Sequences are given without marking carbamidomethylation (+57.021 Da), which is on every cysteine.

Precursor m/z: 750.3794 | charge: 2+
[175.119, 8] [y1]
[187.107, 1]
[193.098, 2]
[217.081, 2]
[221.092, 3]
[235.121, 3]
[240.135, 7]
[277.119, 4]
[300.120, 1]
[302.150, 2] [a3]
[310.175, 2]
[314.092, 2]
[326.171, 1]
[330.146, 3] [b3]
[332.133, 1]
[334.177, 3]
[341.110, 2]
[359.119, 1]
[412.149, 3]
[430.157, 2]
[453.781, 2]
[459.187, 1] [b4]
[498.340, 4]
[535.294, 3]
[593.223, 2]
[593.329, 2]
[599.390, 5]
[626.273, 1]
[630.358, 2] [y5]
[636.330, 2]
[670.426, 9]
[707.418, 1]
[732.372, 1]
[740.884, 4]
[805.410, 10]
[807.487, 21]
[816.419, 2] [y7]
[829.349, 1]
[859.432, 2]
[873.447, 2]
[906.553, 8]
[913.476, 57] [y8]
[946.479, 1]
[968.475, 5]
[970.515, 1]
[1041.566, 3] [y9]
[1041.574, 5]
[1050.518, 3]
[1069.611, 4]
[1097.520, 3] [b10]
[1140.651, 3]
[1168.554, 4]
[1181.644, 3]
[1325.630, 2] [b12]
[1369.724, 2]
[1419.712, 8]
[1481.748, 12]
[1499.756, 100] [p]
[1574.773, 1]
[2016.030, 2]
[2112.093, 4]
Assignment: (pyro)-QAFEKPGELNIDR [99%]
Modified residues: cyclisation to pyroglutamate on the N-terminus
Molecular formula: C66H102N18O22
Monoisotopic mass: 1498.7416 Da
Share of listed intensity explained: 51%
Protein match: DNA topoisomerase 1 (topA, A0ABD0BXG8)

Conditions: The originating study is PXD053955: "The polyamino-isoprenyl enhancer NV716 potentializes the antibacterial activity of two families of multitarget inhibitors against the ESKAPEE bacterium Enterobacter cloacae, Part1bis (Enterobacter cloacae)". The sample material stems from Enterobacter cloacae. The sample: strain: ATCC 23355; material: cell lysate; extract: streptavidin enrichment of click-labelled proteins. The digesting enzyme was trypsin. The peptides were measured on Q Exactive Plus. Fragments with a clear isotope pattern were recalculated as singly charged ions.